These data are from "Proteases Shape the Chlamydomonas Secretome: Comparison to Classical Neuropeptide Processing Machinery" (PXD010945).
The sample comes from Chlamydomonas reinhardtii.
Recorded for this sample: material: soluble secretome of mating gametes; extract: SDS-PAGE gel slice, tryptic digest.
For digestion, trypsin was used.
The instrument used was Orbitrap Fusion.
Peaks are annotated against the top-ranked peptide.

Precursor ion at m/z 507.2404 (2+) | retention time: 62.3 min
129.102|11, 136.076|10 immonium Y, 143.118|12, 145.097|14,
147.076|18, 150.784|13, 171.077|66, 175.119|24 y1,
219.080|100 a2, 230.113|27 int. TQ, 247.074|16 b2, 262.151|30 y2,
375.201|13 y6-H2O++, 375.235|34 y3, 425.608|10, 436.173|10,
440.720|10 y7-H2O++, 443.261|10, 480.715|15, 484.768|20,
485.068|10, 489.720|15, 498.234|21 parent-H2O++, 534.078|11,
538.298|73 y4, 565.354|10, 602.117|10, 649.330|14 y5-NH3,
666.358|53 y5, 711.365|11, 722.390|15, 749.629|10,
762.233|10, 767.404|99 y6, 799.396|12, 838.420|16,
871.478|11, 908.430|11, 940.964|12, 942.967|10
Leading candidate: DMTQYLSR
Conf.: firm
Modified residues: none
Cleavages seen: 6 of 7
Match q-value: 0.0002
Taxon: Chlamydomonas reinhardtii
Order not shown by the fragments: D1-M2